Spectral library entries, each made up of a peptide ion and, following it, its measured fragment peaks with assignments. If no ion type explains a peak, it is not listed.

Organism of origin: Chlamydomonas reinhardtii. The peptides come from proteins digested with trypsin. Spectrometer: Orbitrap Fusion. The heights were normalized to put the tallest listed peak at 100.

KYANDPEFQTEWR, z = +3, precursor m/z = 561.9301
120.081  100.0 imm F; 175.119  35.5 y1; 276.134  26.2 int FQ; 361.198  42.8 y2; 591.287  96.8 y4
592.271  85.8 b5; 702.319  17.0 y5-NH3; 719.346  54.3 y5; 818.367  92.8 b7; 848.404  15.8 y6-H2O
866.415  36.1 y6; 965.436  20.6 b8
Confidence: confident

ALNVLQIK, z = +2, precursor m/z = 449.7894
157.133  100.0 a2; 185.128  23.1 b2; 186.123  23.9 int NV-CO; 214.118  17.5 int NV; 214.155  7.9 int LQ-CO
228.134  9.6 int LN; 242.150  18.0 int LQ; 260.197  15.7 y2; 299.171  11.5 b3; 327.202  17.5 int LNV
370.245  8.3 y3-H2O; 371.228  12.9 y3-NH3; 388.255  12.8 y3; 501.339  43.8 y4; 600.406  15.3 y5
714.450  66.8 y6
Confidence: confident

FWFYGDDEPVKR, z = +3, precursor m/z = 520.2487
120.081  70.4 imm F; 136.076  32.2 imm Y; 159.092  12.6 imm W; 175.119  19.5 y1; 283.144  57.2 int FY-CO
305.687  11.0 y5-H2O++; 306.160  42.3 a2; 311.138  7.1 int FY; 334.155  40.4 b2; 372.205  9.8 y6++
458.229  29.0 y8++; 499.334  43.8 y4; 539.761  51.2 y9++; 613.295  100.0 y10++; 628.377  15.4 y5
743.404  18.8 y6; 915.453  76.2 y8; 1078.515  12.3 y9
Confidence: confident

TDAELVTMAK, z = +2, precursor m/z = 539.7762
129.102  8.5 y1-H2O; 147.113  11.4 y1; 173.092  7.1 int AE-CO; 189.087  39.4 a2; 201.087  15.0 int AE
201.123  4.7 y2-NH3; 217.082  100.0 b2; 218.150  20.4 y2; 270.108  6.5 b3-H2O; 288.119  28.9 b3
314.171  10.5 int AEL; 314.207  6.2 int LVT; 316.114  7.2 int DAE; 349.190  18.5 y3; 399.150  9.5 b4-H2O
417.161  15.2 b4; 450.238  49.4 y4; 512.235  4.8 b5-H2O; 530.245  4.5 b5; 530.770  6.3 parent-H2O++
549.306  47.2 y5; 629.313  4.7 b6; 662.390  64.5 y6; 773.420  8.0 y7-H2O; 791.433  43.9 y7
862.470  98.0 y8; 977.496  22.0 y9
Confidence: confident